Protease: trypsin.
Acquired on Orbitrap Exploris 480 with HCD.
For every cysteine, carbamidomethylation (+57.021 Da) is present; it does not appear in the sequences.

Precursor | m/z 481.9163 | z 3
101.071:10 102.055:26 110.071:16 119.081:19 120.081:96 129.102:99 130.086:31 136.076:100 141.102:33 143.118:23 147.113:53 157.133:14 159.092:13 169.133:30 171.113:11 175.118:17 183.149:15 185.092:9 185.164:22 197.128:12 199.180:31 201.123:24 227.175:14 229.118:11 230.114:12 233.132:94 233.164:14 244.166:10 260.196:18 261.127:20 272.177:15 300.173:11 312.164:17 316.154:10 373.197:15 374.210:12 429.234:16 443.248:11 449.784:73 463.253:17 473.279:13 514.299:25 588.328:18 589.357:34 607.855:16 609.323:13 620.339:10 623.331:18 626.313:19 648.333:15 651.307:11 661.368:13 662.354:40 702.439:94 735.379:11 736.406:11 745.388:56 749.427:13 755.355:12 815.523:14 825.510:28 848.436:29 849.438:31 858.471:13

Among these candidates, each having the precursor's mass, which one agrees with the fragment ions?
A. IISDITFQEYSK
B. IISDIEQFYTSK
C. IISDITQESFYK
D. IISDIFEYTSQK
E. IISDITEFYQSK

D, namely IISDIFEYTSQK.

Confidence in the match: 99%
Explained peaks: 147.113 -> y1 +K; 463.253 -> y4 +TSQ; 626.313 -> y5 +Y; 755.355 -> y6 +E; 227.175 -> b2 +II; 429.234 -> b4 +SD; 129.102 -> y1-H2O; 130.086 -> y1-NH3; 199.180 -> a2; 101.071 -> immonium Q; 102.055 -> immonium E; 120.081 -> immonium F; 136.076 -> immonium Y